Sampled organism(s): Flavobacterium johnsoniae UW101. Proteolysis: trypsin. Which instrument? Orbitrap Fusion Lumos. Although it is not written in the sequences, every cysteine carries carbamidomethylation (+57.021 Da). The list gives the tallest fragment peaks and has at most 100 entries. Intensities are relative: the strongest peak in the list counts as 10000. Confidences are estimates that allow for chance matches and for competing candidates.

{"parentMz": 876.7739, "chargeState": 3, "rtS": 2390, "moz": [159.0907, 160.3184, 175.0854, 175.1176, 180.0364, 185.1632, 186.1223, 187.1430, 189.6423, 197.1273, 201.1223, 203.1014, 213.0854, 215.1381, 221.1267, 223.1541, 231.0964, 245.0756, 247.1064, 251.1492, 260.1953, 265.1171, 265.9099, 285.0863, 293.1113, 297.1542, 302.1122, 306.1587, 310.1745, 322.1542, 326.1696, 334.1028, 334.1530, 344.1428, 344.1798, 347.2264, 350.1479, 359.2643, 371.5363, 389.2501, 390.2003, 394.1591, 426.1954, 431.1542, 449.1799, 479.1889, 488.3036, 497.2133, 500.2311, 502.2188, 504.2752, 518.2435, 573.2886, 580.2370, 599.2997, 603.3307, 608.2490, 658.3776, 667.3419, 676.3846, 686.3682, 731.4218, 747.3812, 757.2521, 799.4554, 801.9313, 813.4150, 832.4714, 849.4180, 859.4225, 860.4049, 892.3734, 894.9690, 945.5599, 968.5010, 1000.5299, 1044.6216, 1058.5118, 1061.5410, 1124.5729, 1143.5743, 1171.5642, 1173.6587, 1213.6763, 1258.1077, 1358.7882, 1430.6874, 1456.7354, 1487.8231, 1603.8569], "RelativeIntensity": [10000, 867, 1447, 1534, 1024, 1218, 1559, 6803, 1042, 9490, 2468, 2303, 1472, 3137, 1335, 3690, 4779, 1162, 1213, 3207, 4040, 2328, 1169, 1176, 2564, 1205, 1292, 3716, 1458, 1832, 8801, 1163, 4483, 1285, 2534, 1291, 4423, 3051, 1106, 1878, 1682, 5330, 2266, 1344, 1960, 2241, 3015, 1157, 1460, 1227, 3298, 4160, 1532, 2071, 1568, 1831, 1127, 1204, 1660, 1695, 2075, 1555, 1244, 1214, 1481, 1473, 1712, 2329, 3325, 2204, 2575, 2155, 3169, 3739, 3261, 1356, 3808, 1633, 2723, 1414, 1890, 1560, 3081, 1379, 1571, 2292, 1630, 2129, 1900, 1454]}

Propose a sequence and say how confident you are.
ITEYWFWDEGKEVLTKDEVLK
Chance of being right: 99%

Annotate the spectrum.
260.1953 y2, 359.2643 y3, 488.3036 y4, 603.3307 y5, 731.4218 y6, 832.4714 y7, 945.5599 y8, 1044.6216 y9, 1173.6587 y10, 1358.7882 y12, 1487.8231 y13, 801.9313 y14²⁺, 894.9690 y15²⁺, 968.5010 y16²⁺, 1061.5410 y17²⁺, 1258.1077 y20²⁺, 215.1381 b2, 344.1798 b3, 197.1273 b2-H2O, 326.1696 b3-H2O, 187.1430 a2, 344.1428 internal DEV, 394.1591 internal TEY, 431.1542 internal WDE, 449.1799 internal FWD, 479.1889 internal EYW, 497.2133 internal YWF, 580.2370 internal TEYW, 159.0907 imm. W

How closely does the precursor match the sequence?
The calculated m/z is 876.7793, so the error is -6.1 ppm.

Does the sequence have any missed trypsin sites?
The peptide has 2, after K11 and K16.